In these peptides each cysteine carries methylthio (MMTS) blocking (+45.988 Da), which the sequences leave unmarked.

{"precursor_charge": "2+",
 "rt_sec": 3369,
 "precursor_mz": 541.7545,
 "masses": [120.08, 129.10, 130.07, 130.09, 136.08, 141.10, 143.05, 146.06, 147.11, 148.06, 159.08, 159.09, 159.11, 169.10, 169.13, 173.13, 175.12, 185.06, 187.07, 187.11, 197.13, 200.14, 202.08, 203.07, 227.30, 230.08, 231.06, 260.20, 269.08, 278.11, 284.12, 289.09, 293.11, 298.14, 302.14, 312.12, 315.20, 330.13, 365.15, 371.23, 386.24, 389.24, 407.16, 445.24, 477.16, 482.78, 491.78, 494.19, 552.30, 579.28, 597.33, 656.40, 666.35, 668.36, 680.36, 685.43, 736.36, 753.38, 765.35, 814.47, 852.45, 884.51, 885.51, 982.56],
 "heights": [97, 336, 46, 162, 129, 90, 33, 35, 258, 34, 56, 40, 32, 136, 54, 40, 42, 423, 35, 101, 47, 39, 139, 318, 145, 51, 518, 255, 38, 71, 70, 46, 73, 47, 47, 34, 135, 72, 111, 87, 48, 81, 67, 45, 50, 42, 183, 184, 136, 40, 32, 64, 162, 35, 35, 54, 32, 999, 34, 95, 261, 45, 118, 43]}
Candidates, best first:
* DN[Deamidated]VSNYELK	0.98
Mods: deamidation on N2 | Molecular formula: C46H71N11O19 | Calculated monoisotopic mass: 1081.4928 Da | Precursor mass error: +1.5 ppm | Backbone bonds with an ion: 7 of 8 | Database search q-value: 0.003 | Residues the ladder does not order: D1-N2
Assignments: 147.11 is y1 | 260.20 is y2 | 389.24 is y3 | 552.30 is y4 | 666.35 is y5 | 753.38 is y6 | 852.45 is y7 | 231.06 is b2 | 330.13 is b3 | 129.10 is y1-H2O | 130.09 is y1-NH3 | 371.23 is y3-H2O | 736.36 is y6-NH3 | 312.12 is b3-H2O | 203.07 is a2 | 302.14 is a3 | 159.11 is int(VS-CO) | 169.10 is int(VS-H2O) | 187.11 is int(VS) | 202.08 is int(SN) | 278.11 is int(NY) | 293.11 is int(YE) | 365.15 is int(SNY) | 407.16 is int(NYE) | 494.19 is int(SNYE) | 136.08 is imm(Y)

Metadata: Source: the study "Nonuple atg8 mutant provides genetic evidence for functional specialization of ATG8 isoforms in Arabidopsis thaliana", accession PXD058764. The material is from Arabidopsis thaliana. Experimental condition: strain: Col-0; material: seedlings, 7-day-old; extract: streptavidin pull-down of biotinylated proteins, on-bead trypsin digest. Digest: trypsin. Recorded with HCD fragmentation (instrument: Orbitrap Exploris 480).